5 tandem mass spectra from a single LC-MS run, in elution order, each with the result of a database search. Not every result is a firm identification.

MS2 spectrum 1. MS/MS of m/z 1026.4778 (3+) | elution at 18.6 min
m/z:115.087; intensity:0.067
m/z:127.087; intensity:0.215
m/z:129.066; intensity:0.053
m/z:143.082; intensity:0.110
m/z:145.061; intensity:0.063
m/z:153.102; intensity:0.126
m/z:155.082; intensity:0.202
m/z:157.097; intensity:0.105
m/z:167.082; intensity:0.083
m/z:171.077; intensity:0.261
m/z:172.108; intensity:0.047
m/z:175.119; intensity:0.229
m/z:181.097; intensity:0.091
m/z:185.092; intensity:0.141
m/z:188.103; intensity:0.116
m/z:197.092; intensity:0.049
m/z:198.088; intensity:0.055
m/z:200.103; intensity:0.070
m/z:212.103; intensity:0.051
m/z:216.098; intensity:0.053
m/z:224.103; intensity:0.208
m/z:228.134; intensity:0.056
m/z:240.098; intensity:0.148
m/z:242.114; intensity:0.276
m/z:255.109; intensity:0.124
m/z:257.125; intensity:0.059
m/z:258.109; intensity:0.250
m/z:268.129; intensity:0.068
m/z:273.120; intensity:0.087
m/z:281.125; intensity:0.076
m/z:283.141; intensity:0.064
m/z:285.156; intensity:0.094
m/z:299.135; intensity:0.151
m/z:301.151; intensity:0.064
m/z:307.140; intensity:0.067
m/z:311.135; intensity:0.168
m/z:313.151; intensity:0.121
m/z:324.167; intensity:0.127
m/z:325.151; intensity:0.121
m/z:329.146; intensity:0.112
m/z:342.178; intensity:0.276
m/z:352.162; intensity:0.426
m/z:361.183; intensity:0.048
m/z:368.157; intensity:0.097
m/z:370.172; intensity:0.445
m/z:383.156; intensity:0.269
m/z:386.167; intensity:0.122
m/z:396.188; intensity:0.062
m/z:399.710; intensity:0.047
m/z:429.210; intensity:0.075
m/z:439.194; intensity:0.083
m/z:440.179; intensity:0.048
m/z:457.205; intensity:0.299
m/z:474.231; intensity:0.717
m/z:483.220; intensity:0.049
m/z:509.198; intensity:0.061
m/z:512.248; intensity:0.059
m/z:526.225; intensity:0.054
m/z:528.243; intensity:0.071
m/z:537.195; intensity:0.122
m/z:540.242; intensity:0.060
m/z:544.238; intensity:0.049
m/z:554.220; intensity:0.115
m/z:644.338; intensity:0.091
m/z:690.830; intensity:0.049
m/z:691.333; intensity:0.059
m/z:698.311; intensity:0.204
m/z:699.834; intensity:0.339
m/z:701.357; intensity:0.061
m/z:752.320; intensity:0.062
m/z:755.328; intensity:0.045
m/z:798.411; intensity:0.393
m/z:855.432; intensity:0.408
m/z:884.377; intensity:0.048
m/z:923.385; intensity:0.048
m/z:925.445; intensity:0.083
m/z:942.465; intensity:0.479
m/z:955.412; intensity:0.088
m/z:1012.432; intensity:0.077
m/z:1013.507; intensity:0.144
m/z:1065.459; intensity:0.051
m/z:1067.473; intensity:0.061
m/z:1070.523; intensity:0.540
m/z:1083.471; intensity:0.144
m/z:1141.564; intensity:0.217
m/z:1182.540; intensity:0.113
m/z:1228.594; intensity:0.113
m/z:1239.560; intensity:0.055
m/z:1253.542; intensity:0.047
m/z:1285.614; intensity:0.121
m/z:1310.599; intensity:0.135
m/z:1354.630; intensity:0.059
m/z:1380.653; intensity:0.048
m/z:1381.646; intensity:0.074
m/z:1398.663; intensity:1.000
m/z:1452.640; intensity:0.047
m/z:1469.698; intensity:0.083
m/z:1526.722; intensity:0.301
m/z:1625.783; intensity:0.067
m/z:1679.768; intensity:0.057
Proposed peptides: unassigned

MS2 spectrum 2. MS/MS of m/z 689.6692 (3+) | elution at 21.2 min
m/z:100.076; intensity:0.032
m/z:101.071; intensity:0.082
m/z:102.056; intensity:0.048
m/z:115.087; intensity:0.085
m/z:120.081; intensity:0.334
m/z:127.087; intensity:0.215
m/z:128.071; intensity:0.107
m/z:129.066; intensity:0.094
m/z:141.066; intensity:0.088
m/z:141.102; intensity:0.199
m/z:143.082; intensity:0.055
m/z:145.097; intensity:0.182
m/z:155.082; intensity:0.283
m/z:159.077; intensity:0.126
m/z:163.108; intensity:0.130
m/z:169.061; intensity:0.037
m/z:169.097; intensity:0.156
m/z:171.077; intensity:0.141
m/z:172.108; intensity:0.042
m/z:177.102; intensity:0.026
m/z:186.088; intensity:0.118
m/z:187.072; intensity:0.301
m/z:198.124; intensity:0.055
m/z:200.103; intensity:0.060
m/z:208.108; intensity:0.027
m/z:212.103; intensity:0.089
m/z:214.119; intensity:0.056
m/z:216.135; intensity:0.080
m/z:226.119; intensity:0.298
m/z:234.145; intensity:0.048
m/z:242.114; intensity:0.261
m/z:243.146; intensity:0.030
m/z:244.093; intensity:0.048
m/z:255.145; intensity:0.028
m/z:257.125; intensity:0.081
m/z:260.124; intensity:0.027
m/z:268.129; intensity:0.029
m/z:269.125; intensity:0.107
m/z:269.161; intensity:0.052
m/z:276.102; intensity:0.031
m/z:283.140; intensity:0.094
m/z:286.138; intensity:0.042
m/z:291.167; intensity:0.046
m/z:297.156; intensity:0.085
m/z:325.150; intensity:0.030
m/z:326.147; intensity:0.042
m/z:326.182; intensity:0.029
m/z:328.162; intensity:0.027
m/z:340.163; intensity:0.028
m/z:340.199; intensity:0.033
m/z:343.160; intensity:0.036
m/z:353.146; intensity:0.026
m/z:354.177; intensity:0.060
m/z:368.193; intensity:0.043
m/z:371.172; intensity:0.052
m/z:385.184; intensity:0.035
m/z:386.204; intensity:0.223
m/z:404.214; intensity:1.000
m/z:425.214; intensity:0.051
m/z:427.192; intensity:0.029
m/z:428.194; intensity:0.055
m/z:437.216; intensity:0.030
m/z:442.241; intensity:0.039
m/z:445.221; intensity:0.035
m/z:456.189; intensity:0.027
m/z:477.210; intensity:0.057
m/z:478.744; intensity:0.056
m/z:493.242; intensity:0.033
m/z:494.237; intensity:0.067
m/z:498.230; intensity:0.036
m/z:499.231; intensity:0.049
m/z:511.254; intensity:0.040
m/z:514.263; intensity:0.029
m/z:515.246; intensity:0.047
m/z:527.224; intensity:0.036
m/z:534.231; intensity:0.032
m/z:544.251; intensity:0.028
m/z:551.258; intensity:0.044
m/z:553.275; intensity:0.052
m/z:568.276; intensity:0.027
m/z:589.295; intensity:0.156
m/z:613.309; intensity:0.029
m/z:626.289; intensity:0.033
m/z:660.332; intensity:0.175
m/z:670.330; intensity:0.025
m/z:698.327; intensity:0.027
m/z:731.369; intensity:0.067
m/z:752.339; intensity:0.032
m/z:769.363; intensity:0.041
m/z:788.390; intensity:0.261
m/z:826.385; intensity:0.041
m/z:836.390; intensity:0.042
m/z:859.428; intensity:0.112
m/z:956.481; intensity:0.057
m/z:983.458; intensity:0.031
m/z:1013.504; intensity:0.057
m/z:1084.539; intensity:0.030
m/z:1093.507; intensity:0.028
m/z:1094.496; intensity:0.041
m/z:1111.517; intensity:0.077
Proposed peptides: unknown

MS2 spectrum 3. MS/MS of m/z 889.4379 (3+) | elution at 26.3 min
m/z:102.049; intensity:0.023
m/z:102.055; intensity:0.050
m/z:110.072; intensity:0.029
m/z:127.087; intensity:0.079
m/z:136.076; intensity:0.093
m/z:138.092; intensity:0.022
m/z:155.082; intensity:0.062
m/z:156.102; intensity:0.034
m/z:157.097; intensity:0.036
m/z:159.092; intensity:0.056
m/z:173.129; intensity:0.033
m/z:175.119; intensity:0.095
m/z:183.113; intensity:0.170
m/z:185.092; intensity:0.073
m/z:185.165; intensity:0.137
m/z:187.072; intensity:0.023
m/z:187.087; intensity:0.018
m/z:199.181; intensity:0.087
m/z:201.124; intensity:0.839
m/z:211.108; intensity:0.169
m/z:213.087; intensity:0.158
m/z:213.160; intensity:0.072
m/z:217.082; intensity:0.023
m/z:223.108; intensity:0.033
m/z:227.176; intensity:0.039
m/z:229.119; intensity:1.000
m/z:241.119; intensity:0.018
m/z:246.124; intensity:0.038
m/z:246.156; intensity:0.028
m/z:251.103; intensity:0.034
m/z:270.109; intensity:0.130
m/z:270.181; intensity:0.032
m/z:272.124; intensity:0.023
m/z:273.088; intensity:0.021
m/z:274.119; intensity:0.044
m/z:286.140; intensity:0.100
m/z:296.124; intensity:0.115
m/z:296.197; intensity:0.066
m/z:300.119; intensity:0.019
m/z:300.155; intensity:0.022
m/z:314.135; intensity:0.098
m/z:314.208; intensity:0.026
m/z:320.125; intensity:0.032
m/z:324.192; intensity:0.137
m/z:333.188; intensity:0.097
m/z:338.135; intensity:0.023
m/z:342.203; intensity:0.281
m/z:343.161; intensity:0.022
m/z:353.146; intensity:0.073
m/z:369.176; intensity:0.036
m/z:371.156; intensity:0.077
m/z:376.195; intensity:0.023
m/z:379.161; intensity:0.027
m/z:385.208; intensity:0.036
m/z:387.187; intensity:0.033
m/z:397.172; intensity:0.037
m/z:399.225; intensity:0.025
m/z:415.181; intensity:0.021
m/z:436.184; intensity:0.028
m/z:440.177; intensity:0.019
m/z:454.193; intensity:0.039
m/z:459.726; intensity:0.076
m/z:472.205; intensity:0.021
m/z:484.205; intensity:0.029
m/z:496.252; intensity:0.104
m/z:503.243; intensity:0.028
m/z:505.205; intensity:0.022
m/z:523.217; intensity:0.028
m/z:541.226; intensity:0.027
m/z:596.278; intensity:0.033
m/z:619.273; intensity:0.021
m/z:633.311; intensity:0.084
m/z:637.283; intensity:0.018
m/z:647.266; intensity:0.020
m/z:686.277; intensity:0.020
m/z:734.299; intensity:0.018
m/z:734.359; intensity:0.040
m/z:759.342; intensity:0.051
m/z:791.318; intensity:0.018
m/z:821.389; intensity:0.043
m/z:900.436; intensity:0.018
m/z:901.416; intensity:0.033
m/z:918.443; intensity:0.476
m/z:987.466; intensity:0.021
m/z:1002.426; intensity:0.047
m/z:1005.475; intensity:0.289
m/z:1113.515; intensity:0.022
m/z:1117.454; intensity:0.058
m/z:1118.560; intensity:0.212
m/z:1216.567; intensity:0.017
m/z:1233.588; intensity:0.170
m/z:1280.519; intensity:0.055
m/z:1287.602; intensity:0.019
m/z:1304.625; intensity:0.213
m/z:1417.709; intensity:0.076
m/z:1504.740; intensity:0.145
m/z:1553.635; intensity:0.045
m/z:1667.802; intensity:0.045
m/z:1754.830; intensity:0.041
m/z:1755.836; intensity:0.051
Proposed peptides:
1) EVIVGPDTTSYSLADLSPSTHYSAR (high)
Matched intensity: 81%
Species: Mus musculus
Order not shown by the fragments: E1-V2, G5-T9
Peak identities:
* 175.119 = y1 +R
* 246.156 = y2 +A
* 333.188 = y3 +S
* 496.252 = y4 +Y
* 633.311 = y5 +H
* 734.359 = y6 +T
* 821.389 = y7 +S
* 918.443 = y8 +P
* 459.726 = y8^2
* 1005.475 = y9 +S
* 503.243 = y9^2
* 1118.560 = y10 +L
* 1233.588 = y11 +D
* 1304.625 = y12 +A
* 1417.709 = y13 +L
* 1504.740 = y14 +S
* 1667.802 = y15 +Y
* 1754.830 = y16 +S
* 1113.515 = y21^2
* 229.119 = b2 +EV
* 342.203 = b3 +I
* 900.436 = y8-H2O
* 901.416 = y8-NH3
* 987.466 = y9-H2O
* 1216.567 = y11-NH3
* 1287.602 = y12-NH3
* 211.108 = b2-H2O
* 324.192 = b3-H2O
* 102.055 = a1
* 201.124 = a2
* 314.208 = a3
* 127.087 = internal GP-CO
* 155.082 = internal GP
* 157.097 = internal VG
* 185.092 = internal SP
* 185.165 = internal VI-CO
* 187.072 = internal AD
* 213.087 = internal PD
* 213.160 = internal VI
* 217.082 = internal DT
* 223.108 = internal SY-CO
* 251.103 = internal SY
* 270.109 = internal GPD
* 270.181 = internal IVG
* 272.124 = internal SPS
* 286.140 = internal PST
* 296.124 = internal PDT-H2O
* 300.155 = internal LAD
* 314.135 = internal PDT
* 320.125 = internal SYS-H2O
* 338.135 = internal SYS
* 369.176 = internal VGPD
* 371.156 = internal GPDT
* 385.208 = internal LSPS
* 387.187 = internal SLAD
* 415.181 = internal PDTT
* 110.072 = H immonium
* 136.076 = Y immonium
* 1755.836 = y16 13C
Probably co-isolated: LISWYDNEYGYSNR/2 at m/z 890.40, with b2 227.176, y3 376.195, y5 596.278, y6 759.342, y8 1002.426, y9 1117.454, y10 1280.519, y12 1553.635

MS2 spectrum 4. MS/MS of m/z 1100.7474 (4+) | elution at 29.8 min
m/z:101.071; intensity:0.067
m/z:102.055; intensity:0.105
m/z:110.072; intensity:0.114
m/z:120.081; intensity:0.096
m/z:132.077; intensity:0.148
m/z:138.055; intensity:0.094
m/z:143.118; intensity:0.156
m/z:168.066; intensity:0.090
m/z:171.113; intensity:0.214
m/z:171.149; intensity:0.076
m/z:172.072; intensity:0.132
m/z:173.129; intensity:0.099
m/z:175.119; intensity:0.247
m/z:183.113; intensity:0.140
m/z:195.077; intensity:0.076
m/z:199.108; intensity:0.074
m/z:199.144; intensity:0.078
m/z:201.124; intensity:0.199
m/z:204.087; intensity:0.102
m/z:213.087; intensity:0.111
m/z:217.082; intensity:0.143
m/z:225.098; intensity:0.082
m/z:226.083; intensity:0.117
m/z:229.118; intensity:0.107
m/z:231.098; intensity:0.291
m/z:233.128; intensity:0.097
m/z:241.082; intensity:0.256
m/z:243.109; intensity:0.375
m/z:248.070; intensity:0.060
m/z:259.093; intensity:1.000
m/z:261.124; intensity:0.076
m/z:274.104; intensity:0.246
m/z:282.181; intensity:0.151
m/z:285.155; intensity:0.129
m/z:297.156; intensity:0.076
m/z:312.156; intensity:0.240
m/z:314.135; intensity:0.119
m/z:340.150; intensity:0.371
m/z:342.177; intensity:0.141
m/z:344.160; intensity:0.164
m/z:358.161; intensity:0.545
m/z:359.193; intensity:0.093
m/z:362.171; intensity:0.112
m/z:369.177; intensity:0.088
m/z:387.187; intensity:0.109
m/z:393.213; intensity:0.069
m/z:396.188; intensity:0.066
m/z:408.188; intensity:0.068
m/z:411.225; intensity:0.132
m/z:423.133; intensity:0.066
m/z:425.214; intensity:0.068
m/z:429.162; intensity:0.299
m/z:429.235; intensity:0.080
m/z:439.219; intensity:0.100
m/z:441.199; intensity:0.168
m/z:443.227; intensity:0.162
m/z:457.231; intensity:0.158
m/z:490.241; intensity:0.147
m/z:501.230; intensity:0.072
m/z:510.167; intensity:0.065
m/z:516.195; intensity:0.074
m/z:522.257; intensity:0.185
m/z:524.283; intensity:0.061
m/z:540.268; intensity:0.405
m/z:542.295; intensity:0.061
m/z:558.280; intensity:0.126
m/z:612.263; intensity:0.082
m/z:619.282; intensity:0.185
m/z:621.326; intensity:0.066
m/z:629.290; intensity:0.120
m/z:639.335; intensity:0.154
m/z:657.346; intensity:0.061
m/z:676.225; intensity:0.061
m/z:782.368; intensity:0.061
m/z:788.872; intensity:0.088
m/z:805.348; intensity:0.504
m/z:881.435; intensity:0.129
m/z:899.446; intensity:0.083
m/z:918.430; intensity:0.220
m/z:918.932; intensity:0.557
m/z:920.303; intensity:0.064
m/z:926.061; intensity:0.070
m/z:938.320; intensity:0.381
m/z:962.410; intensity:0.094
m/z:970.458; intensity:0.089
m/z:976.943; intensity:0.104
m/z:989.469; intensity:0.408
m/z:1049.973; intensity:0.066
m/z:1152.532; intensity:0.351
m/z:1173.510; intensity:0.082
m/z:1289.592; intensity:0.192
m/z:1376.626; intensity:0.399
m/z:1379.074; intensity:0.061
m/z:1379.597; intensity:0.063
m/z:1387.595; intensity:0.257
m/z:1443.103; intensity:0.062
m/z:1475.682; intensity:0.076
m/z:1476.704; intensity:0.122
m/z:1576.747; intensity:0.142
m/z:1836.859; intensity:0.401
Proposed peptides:
1) EEVVTVGNAVSEGLNQPTDDSC[Carbamidomethyl]FDPYTVSHYAIGEEWER (high)
Matched intensity: 77%
Species: Mus musculus
Order not shown by the fragments: G7-A9, V10-Q16, P17-D20, S21-C22, F23-D24, P25-Y26, G34-E35, W37-E38
Peak identities:
* 175.119 = y1 +R
* 490.241 = y3 +WE
* 619.282 = y4 +E
* 805.348 = y6 +GE
* 918.430 = y7 +I
* 989.469 = y8 +A
* 1152.532 = y9 +Y
* 1289.592 = y10 +H
* 1376.626 = y11 +S
* 1475.682 = y12 +V
* 1576.747 = y13 +T
* 788.872 = y13^2
* 1836.859 = y15 +PY
* 918.932 = y15^2
* 1049.973 = y17^2 +FD
* 1173.510 = y19^2 +SC[Carbamidomethyl]
* 1387.595 = y23^2
* 259.093 = b2 +EE
* 358.161 = b3 +V
* 457.231 = b4 +V
* 558.280 = b5 +T
* 657.346 = b6 +V
* 899.446 = b9 +GNA
* 1379.074 = y23-NH3^2
* 1443.103 = y24-NH3^2
* 241.082 = b2-H2O
* 340.150 = b3-H2O
* 439.219 = b4-H2O
* 540.268 = b5-H2O
* 639.335 = b6-H2O
* 881.435 = b9-H2O
* 102.055 = a1
* 231.098 = a2
* 429.235 = a4
* 143.118 = internal AV-CO
* 171.113 = internal AV
* 171.149 = internal VV-CO
* 172.072 = internal GN
* 173.129 = internal VT-CO
* 183.113 = internal VT-H2O
* 199.108 = internal PT
* 199.144 = internal VV
* 201.124 = internal VT
* 213.087 = internal DP
* 217.082 = internal SE
* 225.098 = internal SH
* 229.118 = internal EV
* 233.128 = internal PY-CO
* 243.109 = internal NQ
* 248.070 = internal SC[Carbamidomethyl]
* 261.124 = internal PY
* 274.104 = internal SEG
* 285.155 = internal NAV
* 314.135 = internal PTD
* 342.177 = internal VGNA
* 344.160 = internal PYT-H2O
* 362.171 = internal PYT
* 387.187 = internal AVSE
* 423.133 = internal C[Carbamidomethyl]FD
* 425.214 = internal TVSH
* 429.162 = internal PTDD
* 510.167 = internal DSC[Carbamidomethyl]F
* 516.195 = internal PTDDS
* 676.225 = internal PTDDSC[Carbamidomethyl]
* 101.071 = Q immonium
* 110.072 = H immonium
* 120.081 = F immonium

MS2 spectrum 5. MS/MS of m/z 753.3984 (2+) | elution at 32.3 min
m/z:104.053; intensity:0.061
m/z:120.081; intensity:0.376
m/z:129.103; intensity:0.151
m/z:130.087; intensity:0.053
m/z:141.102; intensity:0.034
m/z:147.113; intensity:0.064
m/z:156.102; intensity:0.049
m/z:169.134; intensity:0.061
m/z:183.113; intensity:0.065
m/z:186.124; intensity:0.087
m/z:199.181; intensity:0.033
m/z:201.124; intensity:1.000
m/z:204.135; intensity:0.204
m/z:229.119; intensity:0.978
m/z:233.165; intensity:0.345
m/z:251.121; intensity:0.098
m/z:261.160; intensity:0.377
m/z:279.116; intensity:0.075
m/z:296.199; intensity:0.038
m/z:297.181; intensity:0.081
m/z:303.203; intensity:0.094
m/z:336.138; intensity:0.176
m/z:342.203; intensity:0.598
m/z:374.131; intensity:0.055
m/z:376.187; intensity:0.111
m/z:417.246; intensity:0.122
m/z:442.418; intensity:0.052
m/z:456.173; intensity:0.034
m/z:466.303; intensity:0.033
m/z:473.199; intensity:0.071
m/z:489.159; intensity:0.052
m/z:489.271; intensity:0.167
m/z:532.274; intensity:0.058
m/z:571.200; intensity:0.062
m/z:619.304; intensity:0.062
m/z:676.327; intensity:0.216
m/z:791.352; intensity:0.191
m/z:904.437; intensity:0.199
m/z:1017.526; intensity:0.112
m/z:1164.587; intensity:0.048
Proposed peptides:
1) DIIFLLDGSDNVGK (high)
Matched intensity: 82%
Species: Mus musculus
Order not shown by the fragments: D1-I2
Peak identities:
* 147.113 = y1 +K
* 204.135 = y2 +G
* 303.203 = y3 +V
* 417.246 = y4 +N
* 532.274 = y5 +D
* 619.304 = y6 +S
* 676.327 = y7 +G
* 791.352 = y8 +D
* 904.437 = y9 +L
* 1017.526 = y10 +L
* 1164.587 = y11 +F
* 229.119 = b2 +DI
* 342.203 = b3 +I
* 489.271 = b4 +F
* 129.103 = y1-H2O
* 130.087 = y1-NH3
* 186.124 = y2-H2O
* 201.124 = a2
* 233.165 = internal IF-CO
* 261.160 = internal IF
* 374.131 = internal GSDN
* 120.081 = F immonium

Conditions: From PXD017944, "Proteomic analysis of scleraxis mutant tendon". The origin of the sample is Mus musculus. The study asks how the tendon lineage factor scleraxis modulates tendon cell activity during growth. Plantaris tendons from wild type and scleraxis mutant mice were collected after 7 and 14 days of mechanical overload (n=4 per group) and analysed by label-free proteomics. Conditions of this sample: material: plantaris tendon; genotype: wild type; treatment: mechanical overload; time: 14 days overload; extract: 4 M guanidine-HCl soluble fraction. Cleaved with trypsin. Acquired on Q Exactive.